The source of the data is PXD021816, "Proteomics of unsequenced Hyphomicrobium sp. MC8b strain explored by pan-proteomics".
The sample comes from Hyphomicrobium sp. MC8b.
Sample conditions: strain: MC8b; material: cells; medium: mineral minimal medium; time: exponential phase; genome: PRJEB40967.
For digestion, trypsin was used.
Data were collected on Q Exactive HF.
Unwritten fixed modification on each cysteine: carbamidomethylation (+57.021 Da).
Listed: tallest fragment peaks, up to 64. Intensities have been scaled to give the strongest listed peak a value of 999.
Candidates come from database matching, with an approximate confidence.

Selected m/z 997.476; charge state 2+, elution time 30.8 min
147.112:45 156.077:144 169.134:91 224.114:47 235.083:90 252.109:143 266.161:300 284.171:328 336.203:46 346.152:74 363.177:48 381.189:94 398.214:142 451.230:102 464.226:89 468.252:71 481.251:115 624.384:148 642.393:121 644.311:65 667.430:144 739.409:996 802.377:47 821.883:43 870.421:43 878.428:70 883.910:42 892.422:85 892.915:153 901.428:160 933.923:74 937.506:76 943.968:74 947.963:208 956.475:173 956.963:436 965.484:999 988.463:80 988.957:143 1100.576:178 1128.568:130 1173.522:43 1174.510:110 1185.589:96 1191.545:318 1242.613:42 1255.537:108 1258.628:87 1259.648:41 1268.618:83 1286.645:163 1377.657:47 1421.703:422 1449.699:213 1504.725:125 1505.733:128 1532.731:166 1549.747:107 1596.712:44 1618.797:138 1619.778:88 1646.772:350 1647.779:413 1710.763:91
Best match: TGLPVRDPEYGTRMDHK with a sodium ion in place of a proton (+21.982 Da); the site is not settled
Confidence: 0.40
Could also be: anything else 0.60
Observed mass: 1992.937 Da
Peak identities: 739.41 [b7], 284.17 [y2], 266.16 [y2-H2O], 1100.58 [a10], 1286.65 [b12], 624.38 [b6], 988.96 [precursor-NH3²⁺], 1128.57 [b10], 1255.54 [y10], 1185.59 [b11], 1268.62 [b12-H2O], 147.11 [y1]